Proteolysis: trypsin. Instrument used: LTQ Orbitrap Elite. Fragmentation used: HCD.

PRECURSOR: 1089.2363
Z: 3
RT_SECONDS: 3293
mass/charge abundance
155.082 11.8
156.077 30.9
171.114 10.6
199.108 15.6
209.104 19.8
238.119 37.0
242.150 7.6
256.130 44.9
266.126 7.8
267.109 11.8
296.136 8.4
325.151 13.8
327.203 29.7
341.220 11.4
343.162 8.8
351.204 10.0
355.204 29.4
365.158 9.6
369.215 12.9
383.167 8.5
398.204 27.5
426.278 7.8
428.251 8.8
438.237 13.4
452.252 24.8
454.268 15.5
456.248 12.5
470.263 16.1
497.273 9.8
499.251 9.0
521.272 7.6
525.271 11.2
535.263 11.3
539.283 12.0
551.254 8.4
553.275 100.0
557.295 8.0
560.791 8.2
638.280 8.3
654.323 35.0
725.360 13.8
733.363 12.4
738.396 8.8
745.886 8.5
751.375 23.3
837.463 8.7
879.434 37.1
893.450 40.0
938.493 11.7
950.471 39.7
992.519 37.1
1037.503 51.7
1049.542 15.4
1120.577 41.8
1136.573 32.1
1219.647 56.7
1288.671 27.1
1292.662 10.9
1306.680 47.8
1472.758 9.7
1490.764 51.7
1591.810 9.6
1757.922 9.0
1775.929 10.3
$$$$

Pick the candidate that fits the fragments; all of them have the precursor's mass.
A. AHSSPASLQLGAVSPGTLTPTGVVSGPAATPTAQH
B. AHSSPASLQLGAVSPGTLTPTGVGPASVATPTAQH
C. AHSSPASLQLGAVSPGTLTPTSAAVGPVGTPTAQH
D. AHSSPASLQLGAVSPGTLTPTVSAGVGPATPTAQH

A.

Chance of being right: 0.99
Peak annotations:
ion	m/z
y5	553.275
b13	1219.647
y11	1037.503
y16	1490.764
b14	1306.680
int(SPA)	256.130
b12	1120.577
y9	893.450
y10	950.471
b9	879.434
b10	992.519
int(SPA-H2O)	238.119
y6	654.323
y12	1136.573
y1	156.077
int(PTAQ)	398.204
b14-H2O	1288.671
b8	751.375
b2	209.104
int(PGTLT)	470.263
int(TP)	199.108
int(PTGVV)	454.268
b11	1049.542
y7	725.360
int(PAATP)	438.237
int(PASL)	369.215
b8-H2O	733.363
int(PAATPT)	539.283
y2-NH3	267.109
int(PG)	155.082
int(LGAV)	341.220
y5-H2O	535.263
b11 2+	525.271
y14	1292.662
int(LG)	171.114
b19	1775.929
int(PASLQ)	497.273
y16-H2O	1472.758
y17	1591.810
b4-H2O	365.158
b19-H2O	1757.922
int(SSPA)	343.162
y16 2+	745.886
b4	383.167
b6	551.254
b3	296.136
b12 2+	560.791
y2-H2O	266.126
int(LQ)	242.150